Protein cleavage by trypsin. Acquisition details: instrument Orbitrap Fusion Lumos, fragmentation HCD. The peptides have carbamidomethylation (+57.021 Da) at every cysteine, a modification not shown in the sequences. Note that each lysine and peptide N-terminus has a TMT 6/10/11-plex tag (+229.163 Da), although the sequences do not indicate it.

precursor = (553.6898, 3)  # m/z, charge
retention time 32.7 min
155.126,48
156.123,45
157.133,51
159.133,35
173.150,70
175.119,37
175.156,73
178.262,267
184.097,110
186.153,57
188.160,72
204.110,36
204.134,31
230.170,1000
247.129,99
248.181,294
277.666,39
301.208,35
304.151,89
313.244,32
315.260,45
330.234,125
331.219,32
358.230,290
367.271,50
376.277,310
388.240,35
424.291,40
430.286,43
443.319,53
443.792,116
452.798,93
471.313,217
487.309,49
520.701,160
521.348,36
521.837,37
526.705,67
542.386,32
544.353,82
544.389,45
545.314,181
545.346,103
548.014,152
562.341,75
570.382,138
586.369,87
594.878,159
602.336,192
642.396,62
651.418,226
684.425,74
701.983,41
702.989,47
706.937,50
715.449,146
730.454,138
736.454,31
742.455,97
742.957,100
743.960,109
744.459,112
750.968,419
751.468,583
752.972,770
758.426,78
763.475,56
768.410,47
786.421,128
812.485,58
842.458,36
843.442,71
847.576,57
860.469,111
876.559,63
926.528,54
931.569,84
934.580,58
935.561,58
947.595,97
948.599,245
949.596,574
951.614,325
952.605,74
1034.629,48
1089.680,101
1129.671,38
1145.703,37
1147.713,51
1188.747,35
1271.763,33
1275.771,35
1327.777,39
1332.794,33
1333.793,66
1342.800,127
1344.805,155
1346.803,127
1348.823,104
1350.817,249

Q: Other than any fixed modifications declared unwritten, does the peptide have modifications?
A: Modifications to report: none.

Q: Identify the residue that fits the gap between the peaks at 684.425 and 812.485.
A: The residue matching the gap of 128.060 is glutamine (Q), residue mass 128.059.

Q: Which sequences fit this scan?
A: QLVNQNKK
Conf.: 0.99
Other contenders: none in contention

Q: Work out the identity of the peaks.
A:
230.170: cleaved tag
330.234: a1
358.230: b1
367.271: y2 2+
376.277: y1
424.291: y3 2+
443.319: a2
471.313: b2
542.386: a3
545.346: y5 2+
548.014: parent-NH3 3+
570.382: b3
586.369: y6-NH3 2+
594.878: y6 2+
642.396: b7 2+
651.418: y7 2+
684.425: b4
812.485: b5
847.576: y3
926.528: b6
1089.680: y5
1188.747: y6

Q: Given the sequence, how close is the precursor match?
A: Theoretical m/z = 553.6889, thus error = +1.7 ppm.